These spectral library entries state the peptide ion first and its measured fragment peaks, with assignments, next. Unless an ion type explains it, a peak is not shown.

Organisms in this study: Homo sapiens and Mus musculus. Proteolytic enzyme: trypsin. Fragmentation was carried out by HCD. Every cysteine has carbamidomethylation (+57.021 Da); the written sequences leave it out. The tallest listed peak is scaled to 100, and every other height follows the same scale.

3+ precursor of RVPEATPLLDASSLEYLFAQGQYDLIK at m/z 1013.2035
101.0714   28 <immonium Q>, 120.0811   70 <b2-NH3²⁺>, 129.1024   29 <y1-H2O>, 130.0863   32 <y1-NH3>,
136.0758   61 <immonium Y>, 147.1129   59 <y1>, 183.1487   20 <PL-CO internal>, 201.1232   24 <SL internal>,
211.1434   20 <PL internal>, 215.1389   28 <LE-CO internal>, 227.1025   20 <PE internal>, 229.1181   20 <LD internal>,
243.1337   25 <LE internal>, 256.1761   20 <b2>, 260.1968   30 <y2>, 312.1553   38 <SLE-H2O internal>,
330.1644   27 <SLE internal>, 439.2548   35 <PLLD internal>, 488.3081   28 <y4>, 489.2948   25 <b9²⁺>,
546.8054   34 <b10²⁺>, 582.3260   43 <b11²⁺>, 651.3652   38 <y5>, 654.3541   98 <b6>,
660.3568   20 <b13-H2O²⁺>, 716.8917   22 <b14-H2O²⁺>, 717.3962   30 <b14-NH3²⁺>, 790.4213   42 <b15²⁺>,
836.4495   88 <y7>, 864.4979   32 <b8>, 947.4860   35 <y8-NH3>, 964.5083   36 <y8>,
977.5899   27 <b9>, 1035.5483   77 <y9>, 1092.6028   31 <b10>, 1163.6373   21 <b11>,
1182.6190   100 <y10>, 1295.7035   29 <y11>, 1319.6959   21 <b13-H2O>, 1458.7516   24 <y12>,
1579.8253   25 <b15>
Chance of being right: 0.99

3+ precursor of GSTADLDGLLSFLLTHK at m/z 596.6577
110.0716   22 <immonium H>, 117.0661   22 <a2>, 120.0810   82 <immonium F>, 129.1024   25 <y1-H2O>,
130.0864   17 <y1-NH3>, 145.0605   22 <b2>, 147.1127   26 <y1>, 228.0980   48 <b3-H2O>,
266.1611   16 <y2-H2O>, 270.1079   11 <TAD-H2O internal>, 284.1714   36 <y2>, 286.1398   28 <LDG internal>,
288.1184   23 <TAD internal>, 385.2189   41 <y3>, 401.1664   18 <DLDG internal>, 479.7898   11 <y8²⁺>,
480.2918   13 <y4-H2O>, 498.3032   38 <y4>, 611.3876   34 <y5>, 758.4553   33 <y6>,
845.4885   100 <y7>, 958.5723   60 <y8>, 1128.6793   17 <y10>, 1243.7062   20 <y11>
Chance of being right: 0.99

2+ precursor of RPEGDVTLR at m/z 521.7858
102.0553   25 <immonium E>, 112.0871   25 <immonium R-NH3>, 157.1084   36 <y1-H2O>, 158.0922   19 <y1-NH3>,
175.1188   91 <y1>, 212.1020   11 <b4-NH3²⁺>, 254.1616   15 <b2>, 271.1758   15 <y2-NH3>,
383.2021   13 <b3>, 443.7342   18 <y8²⁺>, 488.3191   53 <y4>, 512.7801   33 <prec-H2O²⁺>,
513.2731   100 <prec-NH3²⁺>, 538.2244   17 <b5-NH3>, 555.2509   55 <b5>, 654.3198   16 <b6>,
660.3656   23 <y6>, 737.3563   13 <b7-H2O>, 755.3674   25 <b7>, 789.4092   14 <y7>,
840.4572   23 <a8>, 868.4497   18 <b8>, 886.4617   51 <y8>
Chance of being right: 0.99

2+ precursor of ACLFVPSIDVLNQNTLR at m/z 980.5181
101.0714   6 <immonium Q>, 120.0810   13 <immonium F>, 133.0428   4 <immonium C(cam)>, 167.0815   4 <PS-H2O internal>,
175.1192   8 <y1>, 185.0919   5 <PS internal>, 197.1280   3 <VP internal>, 201.1233   4 <SI internal>,
204.0810   4 <a2>, 232.0750   42 <b2>, 233.1647   4 <LF-CO internal>, 246.1272   6 <CL-CO internal>,
247.1436   4 <FV internal>, 261.1596   14 <LF internal>, 274.1211   8 <CL internal>, 345.1588   52 <b3>,
360.2284   4 <LFV internal>, 413.2018   4 <PSID internal>, 421.1899   13 <CLF internal>, 464.2324   11 <a4>,
492.2252   15 <b4>, 520.2589   4 <CLFV internal>, 563.3038   5 <a5>, 591.2943   4 <b5>,
957.5466   16 <y8>, 1072.5740   9 <y9>, 1272.6864   4 <y11>, 1352.7142   5 <y12-NH3>,
1369.7438   100 <y12>, 1468.8142   6 <y13>, 1615.8622   4 <y14>
Chance of being right: 0.98

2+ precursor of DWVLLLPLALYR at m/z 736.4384
136.0758   22 <immonium Y>, 159.0915   11 <immonium W>, 175.1192   19 <y1>, 185.1646   12 <VL-CO internal>,
199.1807   8 <LL-CO internal>, 213.1600   13 <VL internal>, 227.1751   7 <LL internal>, 274.1185   44 <a2>,
282.1808   6 <PLA internal>, 302.1134   100 <b2>, 395.2653   6 <LPLA internal>, 401.1816   64 <b3>,
514.2661   23 <b4>, 627.3509   8 <b5>, 732.4404   89 <y6>, 845.5237   51 <y7>,
958.6094   47 <y8>, 1071.6932   48 <y9>, 1170.7633   15 <y10>
Chance of being right: 0.99